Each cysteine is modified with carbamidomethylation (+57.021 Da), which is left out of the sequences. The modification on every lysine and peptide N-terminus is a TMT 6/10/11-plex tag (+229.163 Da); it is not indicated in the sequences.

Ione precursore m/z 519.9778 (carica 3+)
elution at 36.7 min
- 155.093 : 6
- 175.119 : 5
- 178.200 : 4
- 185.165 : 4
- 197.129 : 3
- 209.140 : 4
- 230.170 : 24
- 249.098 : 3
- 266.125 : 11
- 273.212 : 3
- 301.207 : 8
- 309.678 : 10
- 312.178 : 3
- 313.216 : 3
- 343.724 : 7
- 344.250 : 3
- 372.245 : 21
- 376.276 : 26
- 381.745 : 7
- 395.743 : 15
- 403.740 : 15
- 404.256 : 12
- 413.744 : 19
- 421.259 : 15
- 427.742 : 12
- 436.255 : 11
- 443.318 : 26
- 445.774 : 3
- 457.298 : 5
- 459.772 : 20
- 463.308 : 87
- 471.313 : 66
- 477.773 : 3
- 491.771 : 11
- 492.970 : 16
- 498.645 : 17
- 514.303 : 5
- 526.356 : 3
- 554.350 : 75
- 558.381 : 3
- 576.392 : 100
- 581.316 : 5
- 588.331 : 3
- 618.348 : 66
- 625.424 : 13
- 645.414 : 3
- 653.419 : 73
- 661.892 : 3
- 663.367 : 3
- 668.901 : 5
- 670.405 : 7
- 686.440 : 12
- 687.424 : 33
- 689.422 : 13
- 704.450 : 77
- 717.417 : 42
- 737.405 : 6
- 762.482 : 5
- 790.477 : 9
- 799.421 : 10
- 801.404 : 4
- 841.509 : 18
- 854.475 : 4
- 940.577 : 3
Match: AAVM[+15.9949]VHQLSK 99%
Modified residues: oxidation on M4; Calculated mass: 1556.9114 Da; Precursor error: +0.1 ppm; Cleavages seen: 9 of 9; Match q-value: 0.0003; Protein's organism: Mus musculus
Interpreted peaks:
576.39	y3
463.31	y2
704.45	y4
554.35	b4-CH4SO
653.42	b5-CH4SO
618.35	b4
471.31	b3
717.42	b5
687.42	y4-NH3
376.28	y1
443.32	a3
230.17	tag ion
372.25	b2
841.51	y5
498.65	parent-CH4SO^3+
421.26	y5^2+
689.42	a5
686.44	y4-H2O
427.74	b6^2+
491.77	b7^2+
266.13	internal HQ
790.48	b6-CH4SO
301.21	b1
343.72	y4-H2O^2+
514.30	parent-NH3^3+
854.48	b6
940.58	y6
273.21	a1
558.38	y3-H2O
344.25	a2

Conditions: organism=Mus musculus. Sample details: run type: fraction series; material: liver; genotype: Hlcs floxed; time: 24 h fasted; tmt mix: eGFP-injected control and iCre-injected Hlcs liver knockout; fraction: 8. Digest: trypsin. Instrument used: Orbitrap Fusion Lumos. Fragmentation used: HCD.